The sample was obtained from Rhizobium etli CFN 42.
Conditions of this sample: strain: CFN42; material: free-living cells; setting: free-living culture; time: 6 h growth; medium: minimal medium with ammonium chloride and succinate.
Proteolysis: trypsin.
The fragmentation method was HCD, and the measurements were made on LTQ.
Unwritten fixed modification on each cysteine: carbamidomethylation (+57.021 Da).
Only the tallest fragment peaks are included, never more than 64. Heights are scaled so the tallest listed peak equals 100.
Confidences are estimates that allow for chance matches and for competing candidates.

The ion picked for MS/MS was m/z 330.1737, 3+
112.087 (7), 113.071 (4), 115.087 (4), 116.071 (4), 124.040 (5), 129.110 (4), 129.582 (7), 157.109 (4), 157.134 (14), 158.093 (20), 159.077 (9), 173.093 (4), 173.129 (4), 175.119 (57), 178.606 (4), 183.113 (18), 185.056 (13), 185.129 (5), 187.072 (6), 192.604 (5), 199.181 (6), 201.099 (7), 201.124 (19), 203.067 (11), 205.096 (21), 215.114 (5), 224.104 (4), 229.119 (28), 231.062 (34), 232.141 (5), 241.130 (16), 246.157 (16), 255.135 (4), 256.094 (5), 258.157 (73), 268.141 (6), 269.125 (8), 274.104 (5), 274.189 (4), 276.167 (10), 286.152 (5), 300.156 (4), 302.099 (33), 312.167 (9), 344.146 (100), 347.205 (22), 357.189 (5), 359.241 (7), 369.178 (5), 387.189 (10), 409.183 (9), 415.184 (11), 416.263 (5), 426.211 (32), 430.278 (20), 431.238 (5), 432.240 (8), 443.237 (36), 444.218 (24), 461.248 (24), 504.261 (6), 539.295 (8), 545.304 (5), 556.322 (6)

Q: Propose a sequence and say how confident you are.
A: IDDALNATR (confidence 99%)

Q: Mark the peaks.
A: imm. R-NH3 112.087, y2-H2O 2+ 129.582, y1-H2O 157.109, int AL-CO 157.134, y1-NH3 158.093, int DA-CO 159.077, int AT 173.093, y1 175.119, int AL 185.129, int DA 187.072, a2 201.124, int DD-CO 203.067, b2 229.119, int DD 231.062, y2-H2O 258.157, y2 276.167, int DAL 300.156, int DDA 302.099, b3 344.146, y3 347.205, a4 387.189, b4 415.184, y4-H2O 443.237, y4-NH3 444.218, y4 461.248, y5-H2O 556.322

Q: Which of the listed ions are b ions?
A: b2, b3 and b4.